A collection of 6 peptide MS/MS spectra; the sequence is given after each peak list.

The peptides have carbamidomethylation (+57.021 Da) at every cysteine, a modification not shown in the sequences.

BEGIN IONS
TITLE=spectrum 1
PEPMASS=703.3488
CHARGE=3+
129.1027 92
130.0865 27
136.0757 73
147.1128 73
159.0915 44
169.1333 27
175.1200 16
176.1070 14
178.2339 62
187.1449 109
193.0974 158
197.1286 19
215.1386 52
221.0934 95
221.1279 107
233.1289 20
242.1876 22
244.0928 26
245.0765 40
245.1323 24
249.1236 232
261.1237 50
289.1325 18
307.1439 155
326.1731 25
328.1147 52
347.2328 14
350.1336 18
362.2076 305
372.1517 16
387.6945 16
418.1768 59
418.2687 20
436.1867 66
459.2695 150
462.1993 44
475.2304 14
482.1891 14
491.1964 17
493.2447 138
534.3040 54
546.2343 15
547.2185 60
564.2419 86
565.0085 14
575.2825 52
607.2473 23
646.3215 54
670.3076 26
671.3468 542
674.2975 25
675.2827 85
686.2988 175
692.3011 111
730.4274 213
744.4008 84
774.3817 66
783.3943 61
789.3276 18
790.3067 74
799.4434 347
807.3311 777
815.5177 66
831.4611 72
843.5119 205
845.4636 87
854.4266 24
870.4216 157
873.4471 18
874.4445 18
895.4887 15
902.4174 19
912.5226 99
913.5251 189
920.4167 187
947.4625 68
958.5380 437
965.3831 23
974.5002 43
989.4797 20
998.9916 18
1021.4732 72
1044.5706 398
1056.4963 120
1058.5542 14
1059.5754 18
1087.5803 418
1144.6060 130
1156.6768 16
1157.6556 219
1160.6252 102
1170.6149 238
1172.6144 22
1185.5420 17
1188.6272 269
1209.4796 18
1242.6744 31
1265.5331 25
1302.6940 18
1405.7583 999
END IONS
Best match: LTYRPVIDETLN[Deamidated]QQECK, very high
Identified fragments:
m/z 129.10: y1-H2O
m/z 130.09: y1-NH3
m/z 136.08: imm. Y
m/z 147.11: y1
m/z 187.14: a2
m/z 197.13: b2-H2O
m/z 215.14: b2
m/z 289.13: y2-H2O
m/z 307.14: y2
m/z 372.15: internal N[Deamidated]QQ
m/z 418.18: y3-H2O
m/z 436.19: y3
m/z 534.30: b4
m/z 546.23: y4-H2O
m/z 547.22: y4-NH3
m/z 564.24: y4
m/z 674.30: y5-H2O
m/z 675.28: y5-NH3
m/z 692.30: y5
m/z 730.43: b6
m/z 789.33: y6-H2O
m/z 790.31: y6-NH3
m/z 807.33: y6
m/z 815.52: a7
m/z 843.51: b7
m/z 920.42: y7
m/z 947.46: y15^2
m/z 958.54: b8
m/z 1087.58: b9
m/z 1160.63: a10
m/z 1170.61: b10-H2O
m/z 1188.63: b10
m/z 1265.53: y10

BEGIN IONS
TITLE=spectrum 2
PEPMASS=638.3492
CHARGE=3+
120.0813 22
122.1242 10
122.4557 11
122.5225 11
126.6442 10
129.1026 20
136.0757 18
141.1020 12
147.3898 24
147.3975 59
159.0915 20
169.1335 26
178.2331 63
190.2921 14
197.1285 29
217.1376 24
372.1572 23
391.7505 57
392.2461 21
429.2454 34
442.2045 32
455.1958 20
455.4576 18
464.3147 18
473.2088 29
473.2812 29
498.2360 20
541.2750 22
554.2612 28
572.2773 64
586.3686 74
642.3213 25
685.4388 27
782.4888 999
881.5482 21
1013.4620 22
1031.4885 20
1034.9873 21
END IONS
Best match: ELM[Oxidation]TVQQNAVPVLLQGR selected as M+1, high
Identified fragments:
m/z 169.13: internal VP-CO
m/z 197.13: internal VP
m/z 372.16: b3-H2O
m/z 391.75: y7^2
m/z 442.20: internal QQNA
m/z 473.21: b4-H2O
m/z 473.28: y4
m/z 572.28: b5-H2O
m/z 586.37: y5
m/z 685.44: y6
m/z 782.49: y7
m/z 881.55: y8
m/z 1013.46: b9-H2O
m/z 1031.49: b9

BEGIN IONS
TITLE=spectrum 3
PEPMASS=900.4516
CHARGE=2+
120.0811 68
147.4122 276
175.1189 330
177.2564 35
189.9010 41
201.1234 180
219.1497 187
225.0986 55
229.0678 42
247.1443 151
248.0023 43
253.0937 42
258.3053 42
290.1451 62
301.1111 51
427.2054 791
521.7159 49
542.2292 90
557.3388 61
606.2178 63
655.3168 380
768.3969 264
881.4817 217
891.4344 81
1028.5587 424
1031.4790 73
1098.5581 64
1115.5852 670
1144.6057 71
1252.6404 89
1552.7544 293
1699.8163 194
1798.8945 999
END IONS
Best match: VFAGGDHSFLIIDHDR selected as M+1, very high
Identified fragments:
m/z 120.08: imm. F
m/z 175.12: y1
m/z 219.15: a2
m/z 225.10: internal HS
m/z 247.14: b2
m/z 253.09: internal DH
m/z 290.15: y2
m/z 427.21: y3
m/z 542.23: y4
m/z 655.32: y5
m/z 768.40: y6
m/z 881.48: y7
m/z 891.43: p-NH3^2
m/z 1028.56: y8
m/z 1098.56: y9-NH3
m/z 1115.59: y9
m/z 1252.64: y10
m/z 1552.75: y14
m/z 1699.82: y15
m/z 1798.89: p

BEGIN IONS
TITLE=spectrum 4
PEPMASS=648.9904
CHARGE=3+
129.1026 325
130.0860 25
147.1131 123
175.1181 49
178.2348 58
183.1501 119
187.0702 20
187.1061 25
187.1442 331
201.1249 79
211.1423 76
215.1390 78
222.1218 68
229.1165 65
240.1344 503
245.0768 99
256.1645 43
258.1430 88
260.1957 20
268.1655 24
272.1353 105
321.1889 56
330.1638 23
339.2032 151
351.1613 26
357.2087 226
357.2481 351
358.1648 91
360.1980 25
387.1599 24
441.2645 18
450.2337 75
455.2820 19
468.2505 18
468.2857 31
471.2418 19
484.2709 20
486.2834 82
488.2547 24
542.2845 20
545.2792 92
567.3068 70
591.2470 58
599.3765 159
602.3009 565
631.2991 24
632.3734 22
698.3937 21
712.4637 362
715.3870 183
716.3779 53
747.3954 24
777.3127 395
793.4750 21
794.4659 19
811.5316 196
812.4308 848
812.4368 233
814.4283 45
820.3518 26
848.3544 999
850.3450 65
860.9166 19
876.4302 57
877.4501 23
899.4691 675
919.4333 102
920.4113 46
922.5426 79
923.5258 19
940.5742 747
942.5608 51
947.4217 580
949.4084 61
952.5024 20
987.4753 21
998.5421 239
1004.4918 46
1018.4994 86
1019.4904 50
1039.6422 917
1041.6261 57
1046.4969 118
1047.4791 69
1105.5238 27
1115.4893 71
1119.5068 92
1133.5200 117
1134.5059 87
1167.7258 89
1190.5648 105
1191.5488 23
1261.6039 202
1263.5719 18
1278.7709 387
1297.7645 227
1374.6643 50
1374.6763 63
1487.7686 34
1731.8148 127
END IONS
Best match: RN[Deamidated]DGFGEAVVSPLGGGAGGAR, very high
Identified fragments:
m/z 175.12: y1
m/z 268.17: internal PLG
m/z 272.14: b2
m/z 360.20: y4
m/z 387.16: b3
m/z 450.23: y11^2
m/z 488.25: y6
m/z 545.28: y7
m/z 591.25: b5
m/z 602.30: y8
m/z 715.39: y9
m/z 777.31: b7
m/z 812.44: y10
m/z 848.35: b8
m/z 899.47: y11
m/z 947.42: b9
m/z 998.54: y12
m/z 1018.50: a10
m/z 1046.50: b10
m/z 1105.52: a11
m/z 1133.52: b11

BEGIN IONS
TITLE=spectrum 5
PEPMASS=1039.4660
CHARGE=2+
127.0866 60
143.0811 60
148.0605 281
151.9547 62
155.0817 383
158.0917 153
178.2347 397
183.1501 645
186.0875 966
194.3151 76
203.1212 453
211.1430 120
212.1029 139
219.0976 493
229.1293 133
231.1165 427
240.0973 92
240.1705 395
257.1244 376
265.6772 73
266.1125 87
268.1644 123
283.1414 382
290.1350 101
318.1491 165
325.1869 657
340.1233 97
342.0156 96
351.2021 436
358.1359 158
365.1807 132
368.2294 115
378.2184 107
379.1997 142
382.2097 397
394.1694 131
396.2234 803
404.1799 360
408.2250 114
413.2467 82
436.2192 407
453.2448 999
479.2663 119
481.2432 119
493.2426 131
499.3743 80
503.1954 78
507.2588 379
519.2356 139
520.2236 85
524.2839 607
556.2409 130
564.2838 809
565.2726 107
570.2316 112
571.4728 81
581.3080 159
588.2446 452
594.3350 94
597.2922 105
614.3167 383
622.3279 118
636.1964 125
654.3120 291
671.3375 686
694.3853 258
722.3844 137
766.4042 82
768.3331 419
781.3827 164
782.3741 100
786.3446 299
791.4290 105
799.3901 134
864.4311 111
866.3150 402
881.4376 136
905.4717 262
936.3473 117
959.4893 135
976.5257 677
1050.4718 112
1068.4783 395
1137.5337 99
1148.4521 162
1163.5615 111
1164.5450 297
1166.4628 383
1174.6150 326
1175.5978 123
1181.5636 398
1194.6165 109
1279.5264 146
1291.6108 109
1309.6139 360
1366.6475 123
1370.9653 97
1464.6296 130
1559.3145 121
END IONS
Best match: MVSSNS[Phospho]PTPNALQGPINAAE, high
Identified fragments:
m/z 148.06: y1
m/z 203.12: a2
m/z 219.10: y2
m/z 231.12: b2
m/z 257.12: internal NAA
m/z 268.16: internal GPI
m/z 283.14: internal PNA
m/z 290.14: y3
m/z 318.15: b3
m/z 325.19: internal PIN
m/z 382.21: internal GPIN
m/z 396.22: internal PNAL
m/z 404.18: y4
m/z 481.24: internal PTPNA
m/z 524.28: internal PNALQ
m/z 581.31: internal PNALQG
m/z 588.24: b6-H3PO4
m/z 597.29: y6-NH3
m/z 614.32: y6
m/z 654.31: y7-NH3
m/z 671.34: y7
m/z 781.38: y8-H2O
m/z 782.37: y8-NH3
m/z 786.34: b8-H3PO4
m/z 799.39: y8
m/z 866.32: b8-H2O
m/z 1068.48: b11-H3PO4
m/z 1148.45: b11-H2O
m/z 1166.46: b11
m/z 1181.56: b12-H3PO4
m/z 1194.62: y12
m/z 1279.53: b12
m/z 1309.61: b13-H3PO4
m/z 1366.65: b14-H3PO4
m/z 1464.63: b14

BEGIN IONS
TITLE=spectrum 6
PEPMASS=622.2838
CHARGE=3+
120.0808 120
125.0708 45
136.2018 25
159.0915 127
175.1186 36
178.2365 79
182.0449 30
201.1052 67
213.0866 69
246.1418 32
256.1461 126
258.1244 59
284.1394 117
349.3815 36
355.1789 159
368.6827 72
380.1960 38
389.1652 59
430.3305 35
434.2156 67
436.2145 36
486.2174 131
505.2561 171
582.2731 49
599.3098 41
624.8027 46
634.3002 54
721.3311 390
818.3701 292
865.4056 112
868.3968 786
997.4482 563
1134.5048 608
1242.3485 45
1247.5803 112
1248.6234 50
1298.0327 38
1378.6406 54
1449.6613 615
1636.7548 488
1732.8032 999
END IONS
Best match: MPWAMLHEFSEAVCR selected as M+1, very high
Identified fragments:
m/z 120.08: imm. F
m/z 159.09: imm. W
m/z 175.12: y1
m/z 201.11: a2
m/z 256.15: internal PW-CO
m/z 258.12: internal WA
m/z 284.14: internal PW
m/z 355.18: internal PWA
m/z 380.20: internal LHE
m/z 389.17: internal WAM
m/z 434.22: y3
m/z 486.22: b4
m/z 505.26: y4
m/z 634.30: y5
m/z 721.33: y6
m/z 818.37: y13^2
m/z 868.40: y7
m/z 997.45: y8
m/z 1134.50: y9
m/z 1247.58: y10
m/z 1378.64: y11
m/z 1449.66: y12
m/z 1732.80: y14

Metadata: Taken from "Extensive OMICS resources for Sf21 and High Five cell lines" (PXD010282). Species listed for the study: Spodoptera frugiperda and Trichoplusia ni. Proteolysis: trypsin. Note that fragments of known charge are reported as if singly charged.